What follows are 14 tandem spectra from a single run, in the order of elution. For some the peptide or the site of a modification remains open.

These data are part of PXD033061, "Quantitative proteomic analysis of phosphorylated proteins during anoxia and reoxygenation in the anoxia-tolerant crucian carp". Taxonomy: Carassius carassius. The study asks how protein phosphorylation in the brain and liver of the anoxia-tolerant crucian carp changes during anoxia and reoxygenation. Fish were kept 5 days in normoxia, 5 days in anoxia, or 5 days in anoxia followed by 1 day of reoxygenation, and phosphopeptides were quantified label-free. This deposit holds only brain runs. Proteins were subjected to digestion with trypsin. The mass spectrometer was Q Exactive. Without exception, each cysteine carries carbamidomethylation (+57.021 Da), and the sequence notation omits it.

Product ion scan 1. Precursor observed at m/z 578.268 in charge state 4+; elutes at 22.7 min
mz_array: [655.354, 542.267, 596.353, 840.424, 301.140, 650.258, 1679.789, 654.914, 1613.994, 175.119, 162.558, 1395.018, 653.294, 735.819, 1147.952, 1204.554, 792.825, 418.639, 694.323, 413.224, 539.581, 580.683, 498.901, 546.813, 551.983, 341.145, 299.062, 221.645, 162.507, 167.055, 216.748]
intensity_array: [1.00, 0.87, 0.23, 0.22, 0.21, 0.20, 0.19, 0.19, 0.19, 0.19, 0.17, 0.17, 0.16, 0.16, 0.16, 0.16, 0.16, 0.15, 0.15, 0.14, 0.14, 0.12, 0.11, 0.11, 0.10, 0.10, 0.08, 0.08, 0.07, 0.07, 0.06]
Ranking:
- RKS(+79.97)ELPQDTSTM(+15.99)NALETHR | 90%
PTMs: phosphorylation on S3 and oxidation on M12; Chemical formula: C90H153N30O37PS
Explained peaks: 175.119 y1, 341.145 internal-PQD, 413.224 y3, 539.581 y14+++, 542.267 y4, 596.353 b5-H3PO4, 653.294 b11-H2O++, 655.354 y5, 694.323 b5, 735.819 b12++, 792.825 b13++, 840.424 y7, 1204.554 b10-H2O

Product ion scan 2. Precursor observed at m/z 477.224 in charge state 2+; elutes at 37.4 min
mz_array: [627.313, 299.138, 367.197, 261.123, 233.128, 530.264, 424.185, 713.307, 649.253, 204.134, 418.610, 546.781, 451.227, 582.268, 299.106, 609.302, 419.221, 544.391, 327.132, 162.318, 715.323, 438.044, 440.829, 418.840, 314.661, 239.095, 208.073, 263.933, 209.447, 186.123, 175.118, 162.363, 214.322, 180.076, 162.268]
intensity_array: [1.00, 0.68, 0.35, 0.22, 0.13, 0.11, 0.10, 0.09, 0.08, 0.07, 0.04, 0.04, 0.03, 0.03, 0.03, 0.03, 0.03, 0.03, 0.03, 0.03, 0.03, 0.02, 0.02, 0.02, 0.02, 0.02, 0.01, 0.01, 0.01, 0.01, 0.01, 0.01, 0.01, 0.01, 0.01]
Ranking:
- YYPYYGK | 90%
PTMs: none; Chemical formula: C49H60N8O12
Explained peaks: 186.123 y2-H2O, 204.134 y2, 233.128 internal-YP-CO, 261.123 internal-YP, 299.138 a2, 327.132 b2, 367.197 y3, 424.185 b3, 530.264 y4, 627.313 y5

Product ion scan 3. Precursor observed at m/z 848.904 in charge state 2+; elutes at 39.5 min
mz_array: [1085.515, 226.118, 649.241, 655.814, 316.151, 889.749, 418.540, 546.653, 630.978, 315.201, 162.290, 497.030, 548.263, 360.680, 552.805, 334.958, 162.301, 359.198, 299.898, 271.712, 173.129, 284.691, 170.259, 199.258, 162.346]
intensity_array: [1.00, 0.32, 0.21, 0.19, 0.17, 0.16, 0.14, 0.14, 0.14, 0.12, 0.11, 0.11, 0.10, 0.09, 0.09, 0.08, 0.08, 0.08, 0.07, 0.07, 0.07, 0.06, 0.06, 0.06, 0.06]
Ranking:
- SLDAPQPSDSTPADPAK | 90%
PTMs: none; Chemical formula: C71H113N19O29
Explained peaks: 173.129 a2, 226.118 internal-PQ, 315.201 y3, 316.151 b3, 655.814 y13++, 1085.515 y11

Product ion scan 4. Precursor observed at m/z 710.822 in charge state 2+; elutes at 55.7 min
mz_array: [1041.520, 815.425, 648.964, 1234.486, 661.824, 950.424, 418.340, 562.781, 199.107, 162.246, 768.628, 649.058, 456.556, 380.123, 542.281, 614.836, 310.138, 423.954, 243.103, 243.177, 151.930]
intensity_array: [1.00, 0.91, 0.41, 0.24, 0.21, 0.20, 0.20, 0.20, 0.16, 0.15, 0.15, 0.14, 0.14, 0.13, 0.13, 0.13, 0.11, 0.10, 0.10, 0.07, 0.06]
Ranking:
- TPT(+79.97)PEPAELETR | 90%
PTMs: phosphorylation on T3; Chemical formula: C57H94N15O25P
Explained peaks: 199.107 b2, 380.123 b3, 562.781 y10-H3PO4++, 661.824 precursor-H3PO4++, 815.425 y7, 1041.520 y9

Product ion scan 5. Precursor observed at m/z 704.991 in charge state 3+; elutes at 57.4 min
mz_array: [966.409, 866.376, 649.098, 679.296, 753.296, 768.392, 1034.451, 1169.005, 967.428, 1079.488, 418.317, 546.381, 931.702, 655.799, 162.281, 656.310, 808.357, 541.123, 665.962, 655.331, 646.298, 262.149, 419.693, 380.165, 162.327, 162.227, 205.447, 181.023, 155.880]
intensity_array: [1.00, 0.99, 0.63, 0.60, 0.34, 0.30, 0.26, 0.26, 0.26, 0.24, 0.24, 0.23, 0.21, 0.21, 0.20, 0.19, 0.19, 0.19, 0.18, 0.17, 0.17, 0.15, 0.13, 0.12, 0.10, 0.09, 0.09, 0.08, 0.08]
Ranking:
- RSS(+79.97)VQDLPAIGTESSQDSR | 45%
- RS(+79.97)SVQDLPAIGTESSQDSR | 45%
Too few site-determining ions to place the modification firmly.
Explained peaks (top candidate): 262.149 y2, 679.296 y6, 753.296 b6, 768.392 b7-H3PO4, 866.376 b7, 966.409 y9, 1034.451 b9, 1079.488 y10

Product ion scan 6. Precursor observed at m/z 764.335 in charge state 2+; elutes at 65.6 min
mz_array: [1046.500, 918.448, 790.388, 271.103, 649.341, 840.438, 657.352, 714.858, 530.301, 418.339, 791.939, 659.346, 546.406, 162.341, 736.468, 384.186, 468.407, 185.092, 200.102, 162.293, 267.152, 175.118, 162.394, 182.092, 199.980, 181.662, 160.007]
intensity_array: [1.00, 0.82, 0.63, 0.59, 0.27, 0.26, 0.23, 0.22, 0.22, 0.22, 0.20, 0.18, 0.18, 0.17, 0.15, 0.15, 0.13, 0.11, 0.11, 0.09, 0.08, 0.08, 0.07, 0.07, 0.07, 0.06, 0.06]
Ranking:
- S(+79.97)NSIQQMEQLNR | 65%
- SNS(+79.97)IQQMEQLNR | 35%
Too few site-determining ions to place the modification firmly.
Explained peaks (top candidate): 175.118 y1, 271.103 b3-H3PO4, 384.186 b4-H3PO4, 530.301 y4, 659.346 y5, 790.388 y6, 918.448 y7, 1046.500 y8

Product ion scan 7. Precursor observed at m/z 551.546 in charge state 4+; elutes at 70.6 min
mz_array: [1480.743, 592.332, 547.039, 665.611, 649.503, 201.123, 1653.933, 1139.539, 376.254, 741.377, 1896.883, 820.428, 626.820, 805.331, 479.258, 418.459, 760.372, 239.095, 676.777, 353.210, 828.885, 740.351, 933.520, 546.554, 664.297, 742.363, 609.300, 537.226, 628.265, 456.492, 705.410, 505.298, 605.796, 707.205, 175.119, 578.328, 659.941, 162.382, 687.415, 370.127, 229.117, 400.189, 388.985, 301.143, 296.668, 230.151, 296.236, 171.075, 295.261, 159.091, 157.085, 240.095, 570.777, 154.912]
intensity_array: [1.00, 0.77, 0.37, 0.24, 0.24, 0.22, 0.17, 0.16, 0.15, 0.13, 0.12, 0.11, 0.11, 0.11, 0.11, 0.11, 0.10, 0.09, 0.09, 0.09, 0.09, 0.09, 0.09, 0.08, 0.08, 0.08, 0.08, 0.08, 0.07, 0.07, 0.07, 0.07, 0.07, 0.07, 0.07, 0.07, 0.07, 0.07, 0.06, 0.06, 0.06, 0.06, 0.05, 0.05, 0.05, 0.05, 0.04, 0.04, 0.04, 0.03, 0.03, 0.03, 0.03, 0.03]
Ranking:
- ESGNKEIYVHILDLSETKK | 90%
PTMs: none; Chemical formula: C97H159N25O33
Explained peaks: 201.123 internal-LS, 229.117 internal-LD, 230.151 internal-TK, 296.668 y5++, 353.210 y6++, 376.254 y3, 479.258 internal-HILD, 505.298 y4, 547.039 precursor-H2O++++, 592.332 y5, 626.820 b11-H2O++, 705.410 y6, 740.351 b7-H2O, 820.428 y7, 933.520 y8, 1139.539 b10-H2O, 1480.743 b13-H2O

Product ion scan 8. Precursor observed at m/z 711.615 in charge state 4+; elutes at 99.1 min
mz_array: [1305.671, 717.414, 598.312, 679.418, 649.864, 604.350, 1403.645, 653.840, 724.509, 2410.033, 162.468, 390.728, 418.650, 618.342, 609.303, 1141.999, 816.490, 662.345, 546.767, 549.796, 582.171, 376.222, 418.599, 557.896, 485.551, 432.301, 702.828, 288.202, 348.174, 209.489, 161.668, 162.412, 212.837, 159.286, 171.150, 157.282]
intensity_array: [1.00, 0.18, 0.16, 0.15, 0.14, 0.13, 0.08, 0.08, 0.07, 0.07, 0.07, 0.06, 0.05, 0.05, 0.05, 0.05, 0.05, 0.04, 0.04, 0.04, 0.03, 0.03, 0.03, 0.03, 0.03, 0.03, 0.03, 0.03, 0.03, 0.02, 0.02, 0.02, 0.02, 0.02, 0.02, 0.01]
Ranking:
- (-17.03)-QVHIHPLYVEGKPDNDMAVVELTQK | 90%
PTMs: cyclisation to pyroglutamate on the N-terminus; Chemical formula: C127H199N33O39S
Explained peaks: 348.174 b3, 376.222 y3, 598.312 b5, 609.303 b16+++, 618.342 y5, 717.414 y6, 816.490 y7

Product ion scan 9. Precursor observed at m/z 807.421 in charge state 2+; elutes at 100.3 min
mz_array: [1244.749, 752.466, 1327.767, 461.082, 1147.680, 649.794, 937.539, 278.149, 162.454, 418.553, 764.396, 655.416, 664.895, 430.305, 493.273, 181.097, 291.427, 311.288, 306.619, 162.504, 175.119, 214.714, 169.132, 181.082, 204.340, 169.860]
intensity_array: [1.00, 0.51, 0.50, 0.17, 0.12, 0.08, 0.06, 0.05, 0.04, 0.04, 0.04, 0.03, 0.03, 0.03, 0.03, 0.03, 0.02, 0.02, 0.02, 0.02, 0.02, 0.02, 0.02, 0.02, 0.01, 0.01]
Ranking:
- TST(+79.97)PPLGQPPQLGLK | 35%
- TS(+79.97)TPPLGQPPQLGLK | 30%
- T(+79.97)STPPLGQPPQLGLK | 30%
Too few site-determining ions to place the modification firmly.
Explained peaks (top candidate): 430.305 y4, 655.416 y6, 752.466 y7, 764.396 b8-H3PO4, 937.539 y9, 1147.680 y11, 1244.749 y12, 1327.767 y13-H3PO4

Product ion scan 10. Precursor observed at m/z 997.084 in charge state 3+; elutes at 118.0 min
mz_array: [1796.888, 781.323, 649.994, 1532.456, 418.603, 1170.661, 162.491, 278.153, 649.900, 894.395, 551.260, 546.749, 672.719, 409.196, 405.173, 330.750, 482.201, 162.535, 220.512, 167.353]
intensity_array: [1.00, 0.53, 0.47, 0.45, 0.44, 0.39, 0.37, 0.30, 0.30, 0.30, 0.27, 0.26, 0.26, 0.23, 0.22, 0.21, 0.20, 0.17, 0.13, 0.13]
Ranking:
- VLQGQNALATEEDGS(+79.97)DEEELDDAAMMK | 40%
- VLQGQNALAT(+79.97)EEDGSDEEELDDAAMMK | 20%
Too few site-determining ions to place the modification firmly.
Explained peaks (top candidate): 278.153 y2, 409.196 y3, 551.260 y5, 781.323 y7, 894.395 y8

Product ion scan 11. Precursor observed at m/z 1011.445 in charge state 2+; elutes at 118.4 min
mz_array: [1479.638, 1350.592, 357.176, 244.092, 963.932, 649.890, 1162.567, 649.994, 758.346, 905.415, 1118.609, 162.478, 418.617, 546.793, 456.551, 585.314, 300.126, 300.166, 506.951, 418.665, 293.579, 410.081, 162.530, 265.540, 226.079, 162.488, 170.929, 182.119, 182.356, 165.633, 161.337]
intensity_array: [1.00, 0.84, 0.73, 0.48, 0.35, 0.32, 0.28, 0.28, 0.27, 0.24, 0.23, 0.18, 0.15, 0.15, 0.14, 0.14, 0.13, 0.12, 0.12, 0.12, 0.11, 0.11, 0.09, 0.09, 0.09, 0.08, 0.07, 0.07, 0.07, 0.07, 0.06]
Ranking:
- NELWESTEQFQEYYR | 90%
PTMs: none; Chemical formula: C91H124N22O31
Explained peaks: 226.079 b2-H2O, 244.092 b2, 357.176 b3, 758.346 y5, 905.415 y6, 1350.592 y10, 1479.638 y11

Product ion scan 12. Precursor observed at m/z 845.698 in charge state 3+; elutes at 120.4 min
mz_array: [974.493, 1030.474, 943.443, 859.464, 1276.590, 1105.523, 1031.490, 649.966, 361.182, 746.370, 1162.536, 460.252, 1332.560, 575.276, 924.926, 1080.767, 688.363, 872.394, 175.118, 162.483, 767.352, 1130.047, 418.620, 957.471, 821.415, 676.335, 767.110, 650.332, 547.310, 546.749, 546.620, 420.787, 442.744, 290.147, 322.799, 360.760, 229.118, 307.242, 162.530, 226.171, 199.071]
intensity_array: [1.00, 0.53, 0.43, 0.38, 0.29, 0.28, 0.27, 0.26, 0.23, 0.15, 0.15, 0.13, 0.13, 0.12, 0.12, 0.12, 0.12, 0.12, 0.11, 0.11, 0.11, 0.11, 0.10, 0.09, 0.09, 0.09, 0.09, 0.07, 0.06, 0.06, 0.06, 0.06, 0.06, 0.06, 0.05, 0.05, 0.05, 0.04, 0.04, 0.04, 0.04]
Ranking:
- RSQSSSLLDMGNMSAS(+79.97)DLDVADR | 98%
PTMs: phosphorylation on S16; Chemical formula: C96H164N31O43PS2
Explained peaks: 175.118 y1, 229.118 internal-LD, 290.147 y2, 361.182 y3, 460.252 y4, 575.276 y5, 688.363 y6, 746.370 b7, 859.464 b8, 872.394 y8-H3PO4, 943.443 y9-H3PO4, 957.471 b9-NH3, 974.493 b9, 1030.474 y10-H3PO4, 1105.523 b10, 1162.536 b11, 1276.590 b12, 1332.560 y13-H3PO4

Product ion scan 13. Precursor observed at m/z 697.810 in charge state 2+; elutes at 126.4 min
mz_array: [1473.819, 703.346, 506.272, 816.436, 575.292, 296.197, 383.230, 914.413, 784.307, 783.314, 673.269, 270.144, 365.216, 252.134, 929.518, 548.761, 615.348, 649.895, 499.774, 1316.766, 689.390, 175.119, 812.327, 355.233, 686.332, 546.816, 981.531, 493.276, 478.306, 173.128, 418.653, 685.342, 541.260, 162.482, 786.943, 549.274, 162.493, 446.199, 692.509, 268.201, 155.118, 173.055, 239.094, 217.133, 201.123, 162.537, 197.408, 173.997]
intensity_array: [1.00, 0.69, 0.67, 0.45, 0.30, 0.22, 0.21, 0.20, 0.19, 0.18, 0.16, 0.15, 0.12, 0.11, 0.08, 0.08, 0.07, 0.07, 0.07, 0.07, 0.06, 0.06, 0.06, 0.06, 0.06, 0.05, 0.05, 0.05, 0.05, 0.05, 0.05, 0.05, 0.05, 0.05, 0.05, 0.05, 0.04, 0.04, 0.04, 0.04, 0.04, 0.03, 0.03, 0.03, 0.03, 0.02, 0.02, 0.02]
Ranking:
- ISS(+79.97)LLQS(+79.97)PSFR | 90%
- IS(+79.97)SLLQS(+79.97)PSFR | 5%
Too few site-determining ions to place the modification firmly.
PTMs: phosphorylation on S3 and phosphorylation on S7; Chemical formula: C55H93N15O23P2
Explained peaks (top candidate): 173.128 a2, 175.119 y1, 201.123 b2, 270.144 b3-H3PO4, 355.233 internal-LLQ, 383.230 b4-H3PO4, 506.272 y4, 548.761 y9-H3PO4++, 575.292 y5-H3PO4, 673.269 y5, 703.346 y6-H3PO4, 783.314 y6-H2O, 784.307 y6-NH3, 816.436 y7-H3PO4, 914.413 y7, 929.518 y8-H3PO4

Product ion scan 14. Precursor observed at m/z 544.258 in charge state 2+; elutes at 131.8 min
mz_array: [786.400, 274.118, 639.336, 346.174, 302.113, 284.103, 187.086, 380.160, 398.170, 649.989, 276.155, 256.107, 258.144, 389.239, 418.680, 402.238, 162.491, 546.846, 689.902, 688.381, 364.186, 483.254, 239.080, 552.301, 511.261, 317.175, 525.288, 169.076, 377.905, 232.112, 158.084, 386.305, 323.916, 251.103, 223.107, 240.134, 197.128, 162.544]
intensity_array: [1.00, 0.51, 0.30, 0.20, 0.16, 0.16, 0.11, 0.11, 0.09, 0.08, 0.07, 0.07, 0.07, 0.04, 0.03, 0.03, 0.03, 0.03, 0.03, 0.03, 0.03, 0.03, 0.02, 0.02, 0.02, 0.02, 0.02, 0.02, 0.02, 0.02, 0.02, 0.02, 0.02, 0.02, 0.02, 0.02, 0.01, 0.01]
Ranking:
- DWFSYLEK | 99%
PTMs: none; Chemical formula: C53H70N10O15
Explained peaks: 223.107 internal-SY-CO, 251.103 internal-SY, 258.144 y2-H2O, 274.118 a2, 276.155 y2, 284.103 b2-H2O, 302.113 b2, 346.174 internal-SYL-H2O, 364.186 internal-SYL, 380.160 internal-FSY-H2O, 389.239 y3, 398.170 internal-FSY, 552.301 y4, 639.336 y5, 786.400 y6